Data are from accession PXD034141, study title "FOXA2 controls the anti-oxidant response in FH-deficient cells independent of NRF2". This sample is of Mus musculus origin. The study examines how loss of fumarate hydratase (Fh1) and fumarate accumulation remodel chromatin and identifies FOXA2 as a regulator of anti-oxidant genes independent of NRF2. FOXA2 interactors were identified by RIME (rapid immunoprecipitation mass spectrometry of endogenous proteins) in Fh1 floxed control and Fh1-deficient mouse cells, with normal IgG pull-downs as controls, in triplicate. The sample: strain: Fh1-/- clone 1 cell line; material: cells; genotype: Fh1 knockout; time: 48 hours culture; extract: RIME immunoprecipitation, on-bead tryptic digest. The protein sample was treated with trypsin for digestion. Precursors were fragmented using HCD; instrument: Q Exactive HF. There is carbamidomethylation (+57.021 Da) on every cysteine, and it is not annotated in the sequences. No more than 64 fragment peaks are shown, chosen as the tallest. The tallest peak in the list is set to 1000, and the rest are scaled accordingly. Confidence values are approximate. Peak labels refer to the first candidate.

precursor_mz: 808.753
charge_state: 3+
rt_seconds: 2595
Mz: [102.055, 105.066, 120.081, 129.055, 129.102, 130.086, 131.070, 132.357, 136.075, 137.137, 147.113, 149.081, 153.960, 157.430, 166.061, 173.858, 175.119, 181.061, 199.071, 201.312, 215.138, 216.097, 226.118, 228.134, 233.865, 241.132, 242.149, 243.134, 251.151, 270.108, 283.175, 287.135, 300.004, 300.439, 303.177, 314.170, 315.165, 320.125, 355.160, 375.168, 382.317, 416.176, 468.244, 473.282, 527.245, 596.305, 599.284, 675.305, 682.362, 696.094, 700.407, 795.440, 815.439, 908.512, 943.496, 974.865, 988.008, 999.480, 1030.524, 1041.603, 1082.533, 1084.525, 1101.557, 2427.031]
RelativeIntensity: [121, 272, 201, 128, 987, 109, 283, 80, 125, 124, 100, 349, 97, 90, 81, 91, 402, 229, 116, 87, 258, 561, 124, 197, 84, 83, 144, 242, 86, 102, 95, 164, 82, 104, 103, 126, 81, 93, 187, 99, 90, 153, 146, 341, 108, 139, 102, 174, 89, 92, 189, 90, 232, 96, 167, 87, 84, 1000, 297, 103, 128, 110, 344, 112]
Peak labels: {"175.119": "y1", "473.282": "y4", "700.407": "y6", "815.439": "y7", "943.496": "y8", "1030.524": "y9", "1101.557": "y10", "216.097": "b2", "287.135": "b3", "416.176": "b4", "1082.533": "b10", "1084.525": "y10-NH3", "199.071": "b2-NH3", "270.108": "b3-NH3", "468.244": "b9-H2O 2+", "314.170": "internal AEL", "355.160": "internal PQE", "596.305": "internal PQELQ", "102.055": "immonium E"}
Peptide candidates:
  SQAELAKPQELQASQDQVAQVR [99%]
Modifications: none; Molecular formula: C101H170N32O37; Monoisotopic mass: 2423.2405 Da; Bonds covered: 11 of 21; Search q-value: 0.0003; Protein match: Pericentrin (Pcnt, P48725); Location: 859-880; Observed mass: 2423.237 Da; Residues whose order the peaks leave open: S1-Q2, L5-E10, L11-Q12, Q17-V18, A19-V21